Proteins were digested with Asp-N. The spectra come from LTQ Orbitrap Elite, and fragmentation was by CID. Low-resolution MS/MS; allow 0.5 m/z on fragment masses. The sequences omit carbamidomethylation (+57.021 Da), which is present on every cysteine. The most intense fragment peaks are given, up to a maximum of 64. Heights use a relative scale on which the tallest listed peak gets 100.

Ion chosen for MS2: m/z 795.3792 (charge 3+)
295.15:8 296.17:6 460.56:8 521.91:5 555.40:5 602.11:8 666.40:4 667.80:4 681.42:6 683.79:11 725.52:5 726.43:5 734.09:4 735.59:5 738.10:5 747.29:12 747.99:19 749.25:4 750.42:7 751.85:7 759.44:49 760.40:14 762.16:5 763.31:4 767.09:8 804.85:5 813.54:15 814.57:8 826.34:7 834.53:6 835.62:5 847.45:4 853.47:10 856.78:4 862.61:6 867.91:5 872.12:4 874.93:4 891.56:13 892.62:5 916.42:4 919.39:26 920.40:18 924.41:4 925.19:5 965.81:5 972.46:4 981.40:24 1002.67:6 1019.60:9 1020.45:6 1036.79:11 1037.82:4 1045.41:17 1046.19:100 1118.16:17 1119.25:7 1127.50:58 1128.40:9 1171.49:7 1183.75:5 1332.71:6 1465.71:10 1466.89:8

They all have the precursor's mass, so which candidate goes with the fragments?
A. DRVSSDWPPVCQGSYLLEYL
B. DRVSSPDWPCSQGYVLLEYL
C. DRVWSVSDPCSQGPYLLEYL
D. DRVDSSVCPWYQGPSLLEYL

D fits best. The number of matched b and y ions is 7 for A, 7 for B, 10 for C and 16 for D.

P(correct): 0.99
What each peak is:
m/z 295.15: y2
m/z 602.11: b10++
m/z 683.79: b11++
m/z 747.29: b12++
m/z 759.44: b7
m/z 760.40: b7 M+1
m/z 767.09: b13-H2O++
m/z 834.53: y7
m/z 867.91: b15++
m/z 891.56: y8
m/z 892.62: y8 M+1
m/z 919.39: b8
m/z 920.40: b8 M+1
m/z 924.41: b16++
m/z 981.40: b17++
m/z 1019.60: y9
m/z 1020.45: y9 M+1
m/z 1036.79: b18-H2O++
m/z 1045.41: b18++
m/z 1118.16: b19-H2O++
m/z 1127.50: b19++
m/z 1465.71: y12
m/z 1466.89: y12 M+1